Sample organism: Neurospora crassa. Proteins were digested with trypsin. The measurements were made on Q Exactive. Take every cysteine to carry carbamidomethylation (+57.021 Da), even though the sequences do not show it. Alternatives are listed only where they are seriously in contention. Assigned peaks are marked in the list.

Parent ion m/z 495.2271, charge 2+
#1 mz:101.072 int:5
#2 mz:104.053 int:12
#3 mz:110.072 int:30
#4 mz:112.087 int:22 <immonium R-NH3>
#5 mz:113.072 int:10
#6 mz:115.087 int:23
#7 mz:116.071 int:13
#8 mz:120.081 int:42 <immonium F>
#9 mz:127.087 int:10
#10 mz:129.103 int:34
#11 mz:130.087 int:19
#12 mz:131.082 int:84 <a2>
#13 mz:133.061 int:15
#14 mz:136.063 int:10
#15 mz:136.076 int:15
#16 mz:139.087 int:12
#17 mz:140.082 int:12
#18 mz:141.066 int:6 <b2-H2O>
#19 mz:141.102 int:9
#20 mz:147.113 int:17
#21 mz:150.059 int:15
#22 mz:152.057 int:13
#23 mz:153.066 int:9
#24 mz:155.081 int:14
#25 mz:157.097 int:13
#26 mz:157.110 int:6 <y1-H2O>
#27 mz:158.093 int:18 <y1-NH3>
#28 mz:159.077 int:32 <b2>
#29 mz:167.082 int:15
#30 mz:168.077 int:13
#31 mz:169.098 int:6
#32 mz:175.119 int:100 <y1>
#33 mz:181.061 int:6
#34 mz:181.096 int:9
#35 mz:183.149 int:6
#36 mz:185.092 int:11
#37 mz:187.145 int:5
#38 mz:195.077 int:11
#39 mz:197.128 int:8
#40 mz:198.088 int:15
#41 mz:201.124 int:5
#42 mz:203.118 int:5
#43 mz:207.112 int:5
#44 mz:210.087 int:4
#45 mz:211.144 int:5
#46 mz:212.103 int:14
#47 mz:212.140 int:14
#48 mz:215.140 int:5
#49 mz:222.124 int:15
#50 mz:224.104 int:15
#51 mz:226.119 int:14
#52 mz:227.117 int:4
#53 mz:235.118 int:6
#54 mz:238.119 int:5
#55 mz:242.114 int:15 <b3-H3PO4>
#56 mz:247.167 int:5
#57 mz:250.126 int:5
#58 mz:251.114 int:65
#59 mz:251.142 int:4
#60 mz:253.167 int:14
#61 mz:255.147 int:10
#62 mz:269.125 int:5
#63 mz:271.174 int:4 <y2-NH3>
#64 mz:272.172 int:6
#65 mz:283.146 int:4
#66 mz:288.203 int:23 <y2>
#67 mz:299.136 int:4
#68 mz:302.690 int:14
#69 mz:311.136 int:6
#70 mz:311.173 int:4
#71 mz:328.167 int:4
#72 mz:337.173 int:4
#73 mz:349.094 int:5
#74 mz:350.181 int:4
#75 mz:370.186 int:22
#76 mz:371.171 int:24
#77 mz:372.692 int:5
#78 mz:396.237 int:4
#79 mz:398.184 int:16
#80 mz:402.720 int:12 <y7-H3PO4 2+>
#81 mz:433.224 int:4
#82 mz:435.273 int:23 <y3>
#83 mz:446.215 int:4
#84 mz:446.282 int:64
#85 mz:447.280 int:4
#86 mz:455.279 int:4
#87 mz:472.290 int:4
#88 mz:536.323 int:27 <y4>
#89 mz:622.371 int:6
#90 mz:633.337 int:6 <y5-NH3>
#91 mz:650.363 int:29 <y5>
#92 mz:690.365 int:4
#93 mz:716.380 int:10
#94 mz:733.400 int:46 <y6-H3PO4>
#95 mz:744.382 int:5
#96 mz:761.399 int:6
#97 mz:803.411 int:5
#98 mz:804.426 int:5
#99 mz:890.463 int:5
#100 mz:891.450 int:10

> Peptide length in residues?
Its length is 8 residues.

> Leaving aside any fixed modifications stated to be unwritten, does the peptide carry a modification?
Yes, specifically phosphorylation on T3.

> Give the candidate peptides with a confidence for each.
SAT[+79.9663]NTFLR
ID confidence: almost certain, 98%

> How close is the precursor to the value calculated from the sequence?
m/z calculated: 495.2262. Resulting error: +1.8 ppm.

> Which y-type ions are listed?
y1, y2, y3, y4 and y5.